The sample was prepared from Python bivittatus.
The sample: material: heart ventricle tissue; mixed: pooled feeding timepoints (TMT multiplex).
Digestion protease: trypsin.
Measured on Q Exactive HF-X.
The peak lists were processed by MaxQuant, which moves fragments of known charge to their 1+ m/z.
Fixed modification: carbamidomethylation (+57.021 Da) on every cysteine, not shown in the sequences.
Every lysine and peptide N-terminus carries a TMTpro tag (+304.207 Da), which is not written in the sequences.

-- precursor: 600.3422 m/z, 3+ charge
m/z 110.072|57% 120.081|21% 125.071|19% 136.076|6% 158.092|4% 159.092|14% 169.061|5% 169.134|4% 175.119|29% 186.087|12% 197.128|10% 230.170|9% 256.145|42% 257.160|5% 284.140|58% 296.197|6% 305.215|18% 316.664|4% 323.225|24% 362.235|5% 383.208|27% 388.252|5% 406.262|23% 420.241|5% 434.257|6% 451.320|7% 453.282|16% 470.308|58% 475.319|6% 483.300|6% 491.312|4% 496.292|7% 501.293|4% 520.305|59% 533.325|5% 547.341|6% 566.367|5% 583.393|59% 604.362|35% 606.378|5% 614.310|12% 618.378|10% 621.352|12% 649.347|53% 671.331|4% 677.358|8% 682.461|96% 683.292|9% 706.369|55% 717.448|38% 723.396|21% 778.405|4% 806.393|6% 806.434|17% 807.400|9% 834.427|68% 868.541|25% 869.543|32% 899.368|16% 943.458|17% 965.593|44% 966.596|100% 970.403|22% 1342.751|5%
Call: TNEGQPWVLPVVR
Certainty: 99%
Other contenders: none found
Elemental formula: C76[13C]7H132N20[15N]2O22
Precursor error: -0.8 ppm
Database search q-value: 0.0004
Protein match: Aspartate aminotransferase (GOT1, A0A9F2N4W2)
Position in protein: 45-57
Species: Python bivittatus
Observed mass: 1798.005 Da
Residues whose order the peaks leave open: P10-V12
Assignments: 158.092 y1-NH3, 159.092 imm. W, 169.134 internal PV-CO, 175.119 y1, 186.087 internal GQ, 197.128 internal PV, 256.145 internal PW-CO, 257.160 y2-NH3, 284.140 internal PW, 296.197 internal PVV, 305.215 tag ion, 383.208 internal PWV, 406.262 b1, 453.282 y4-NH3, 470.308 y4, 483.300 y8^2, 496.292 internal PWVL, 520.305 b2, 566.367 y5-NH3, 583.393 y5, 621.352 a3, 649.347 b3, 682.461 y6, 706.369 b4, 806.434 a5, 834.427 b5, 868.541 y7, 965.593 y8